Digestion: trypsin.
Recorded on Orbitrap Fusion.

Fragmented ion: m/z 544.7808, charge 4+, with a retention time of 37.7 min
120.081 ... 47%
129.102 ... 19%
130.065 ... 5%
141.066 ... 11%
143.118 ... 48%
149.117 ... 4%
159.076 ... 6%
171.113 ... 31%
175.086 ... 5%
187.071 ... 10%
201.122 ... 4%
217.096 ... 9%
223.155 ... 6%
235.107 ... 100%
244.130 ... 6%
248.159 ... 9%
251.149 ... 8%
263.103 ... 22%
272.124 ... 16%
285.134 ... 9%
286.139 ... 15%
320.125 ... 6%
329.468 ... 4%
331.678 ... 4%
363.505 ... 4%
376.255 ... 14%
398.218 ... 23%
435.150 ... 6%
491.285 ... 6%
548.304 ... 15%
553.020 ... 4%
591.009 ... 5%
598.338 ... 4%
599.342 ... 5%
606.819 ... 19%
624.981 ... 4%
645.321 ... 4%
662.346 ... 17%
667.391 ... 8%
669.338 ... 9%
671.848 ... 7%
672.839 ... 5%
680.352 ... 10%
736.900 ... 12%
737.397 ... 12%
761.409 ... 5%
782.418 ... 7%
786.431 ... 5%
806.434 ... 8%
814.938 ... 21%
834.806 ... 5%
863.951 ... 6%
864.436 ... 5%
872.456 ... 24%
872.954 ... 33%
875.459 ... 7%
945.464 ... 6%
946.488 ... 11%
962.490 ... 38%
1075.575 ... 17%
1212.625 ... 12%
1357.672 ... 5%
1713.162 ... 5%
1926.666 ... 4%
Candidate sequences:
1) VADFDGVLFHISNVNGDKTK	0.99
Modified residues: none | Precursor error: -0.9 ppm | Bond coverage: 17 of 19 | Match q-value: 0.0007 | Order not shown by the fragments: V1-A2, T19-K20
Annotated peaks: int(DF-CO) = 235.11, a2 = 143.12, imm F = 120.08, y9 = 962.49, y16²⁺ 13C = 872.95, b2 = 171.11, y16²⁺ = 872.46, int(LFH) = 398.22, int(DF) = 263.10, y15²⁺ = 814.94, y1-H2O = 129.10, y11²⁺ = 606.82, y10 = 1075.58, y6 = 662.35, int(DGV) = 272.12, b3 = 286.14, y5 = 548.30, y3 = 376.26, y13²⁺ 13C = 737.40, y11 = 1212.63, y13²⁺ = 736.90, int(AD) = 187.07, y12²⁺ = 680.35, int(FH) = 285.13, y18³⁺ = 669.34, y2 = 248.16, int(HI) = 251.15, y15-NH3²⁺ = 806.43, y12-NH3²⁺ = 671.85, y8 = 875.46, y9-NH3 = 945.46, int(FDG) = 320.13, y16-NH3²⁺ = 863.95, int(AD-CO) = 159.08, int(DK) = 244.13, int(DFDG) = 435.15, int(HI-CO) = 223.16, y4 = 491.29, y7 = 761.41, y14²⁺ = 786.43, y6-NH3 = 645.32, y6²⁺ = 331.68, int(IS) = 201.12